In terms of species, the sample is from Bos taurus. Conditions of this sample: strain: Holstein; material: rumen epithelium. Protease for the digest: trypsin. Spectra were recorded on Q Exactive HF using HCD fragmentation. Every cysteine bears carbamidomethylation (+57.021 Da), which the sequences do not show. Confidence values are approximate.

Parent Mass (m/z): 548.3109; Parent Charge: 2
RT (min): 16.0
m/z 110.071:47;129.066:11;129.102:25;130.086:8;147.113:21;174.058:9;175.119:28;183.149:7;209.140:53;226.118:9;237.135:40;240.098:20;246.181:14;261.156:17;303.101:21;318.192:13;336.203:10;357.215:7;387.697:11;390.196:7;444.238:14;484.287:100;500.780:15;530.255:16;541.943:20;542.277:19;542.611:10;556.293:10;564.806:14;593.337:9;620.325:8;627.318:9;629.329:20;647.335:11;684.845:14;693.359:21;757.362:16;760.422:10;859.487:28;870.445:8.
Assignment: HVVLGSIENK (99%)
Precursor mass error: -1.1 ppm | From protein: N-alpha-acetyltransferase 10 (NAA10, Q2KI14) | Residues: 170-179 | Taxon: Bos taurus | Neutral mass: 1094.607 Da
Peak annotations:
y1 147.11
y2 261.16
y3 390.20
y6 647.34
y7 760.42
y8 859.49
b2 237.14
b3 336.20
b6 593.34
y1-H2O 129.10
y1-NH3 130.09
y6-H2O 629.33
b3-H2O 318.19
a2 209.14
internal-VLGS 357.22
immonium H 110.07